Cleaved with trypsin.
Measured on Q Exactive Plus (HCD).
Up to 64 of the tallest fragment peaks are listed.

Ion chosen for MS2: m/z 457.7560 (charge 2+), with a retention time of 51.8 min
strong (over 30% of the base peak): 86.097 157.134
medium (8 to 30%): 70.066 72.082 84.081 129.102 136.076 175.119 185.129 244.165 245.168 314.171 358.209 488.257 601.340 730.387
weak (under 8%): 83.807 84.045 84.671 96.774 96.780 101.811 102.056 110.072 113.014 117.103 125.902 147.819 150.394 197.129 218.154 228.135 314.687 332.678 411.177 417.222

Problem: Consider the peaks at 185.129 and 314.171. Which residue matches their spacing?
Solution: A difference of 129.042 is observed; it matches glutamate (E), residue mass 129.043.

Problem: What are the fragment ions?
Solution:
- imm(E-H2O), 84.045
- imm(L/I), 86.097
- imm(E), 102.056
- a2, 157.134
- y1, 175.119
- b2, 185.129
- b3, 314.171
- y3, 417.222
- y4, 488.257
- y5, 601.340
- y6, 730.387

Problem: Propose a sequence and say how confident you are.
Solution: AIELANQR - 0.99

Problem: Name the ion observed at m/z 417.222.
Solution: m/z 417.222 = y3; the last 3 residues (NQR), charge 1+.

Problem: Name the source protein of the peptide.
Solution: Exodeoxyribonuclease 7 large subunit (xseA, P04994, Escherichia coli), residues 188 to 195.

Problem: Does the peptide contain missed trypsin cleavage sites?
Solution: It has none.

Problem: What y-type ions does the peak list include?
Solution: y1, y3, y4, y5 and y6.